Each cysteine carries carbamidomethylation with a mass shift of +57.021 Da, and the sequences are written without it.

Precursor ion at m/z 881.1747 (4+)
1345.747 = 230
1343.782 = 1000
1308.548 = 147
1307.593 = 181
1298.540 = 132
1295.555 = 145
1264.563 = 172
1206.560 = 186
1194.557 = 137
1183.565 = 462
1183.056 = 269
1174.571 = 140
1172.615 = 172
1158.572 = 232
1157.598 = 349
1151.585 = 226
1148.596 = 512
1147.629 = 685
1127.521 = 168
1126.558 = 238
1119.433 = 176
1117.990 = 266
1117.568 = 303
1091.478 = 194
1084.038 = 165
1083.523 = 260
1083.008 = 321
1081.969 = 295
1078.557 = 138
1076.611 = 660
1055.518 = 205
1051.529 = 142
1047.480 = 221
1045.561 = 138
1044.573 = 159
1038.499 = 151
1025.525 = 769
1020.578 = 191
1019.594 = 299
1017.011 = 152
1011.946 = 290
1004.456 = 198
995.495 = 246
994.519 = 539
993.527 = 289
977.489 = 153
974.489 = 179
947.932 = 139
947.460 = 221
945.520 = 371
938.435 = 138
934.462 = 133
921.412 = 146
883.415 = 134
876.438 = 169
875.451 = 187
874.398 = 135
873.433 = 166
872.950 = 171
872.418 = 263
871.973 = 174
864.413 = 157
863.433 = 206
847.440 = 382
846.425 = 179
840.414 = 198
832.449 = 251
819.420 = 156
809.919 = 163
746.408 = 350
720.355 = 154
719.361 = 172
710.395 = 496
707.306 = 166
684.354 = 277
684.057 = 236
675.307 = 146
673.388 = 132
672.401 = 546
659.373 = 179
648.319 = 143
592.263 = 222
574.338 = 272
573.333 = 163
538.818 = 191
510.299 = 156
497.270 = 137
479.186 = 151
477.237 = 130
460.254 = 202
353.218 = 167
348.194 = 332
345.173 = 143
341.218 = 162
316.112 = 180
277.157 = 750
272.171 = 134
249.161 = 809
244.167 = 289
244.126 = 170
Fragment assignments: none made
Shortlist: unknown

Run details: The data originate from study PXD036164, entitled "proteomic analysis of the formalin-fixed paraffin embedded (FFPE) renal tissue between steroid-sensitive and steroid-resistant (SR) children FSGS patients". The analysed material came from Homo sapiens. Peptides were produced with trypsin as the protease. MS/MS on Q Exactive HF, fragmentation by HCD.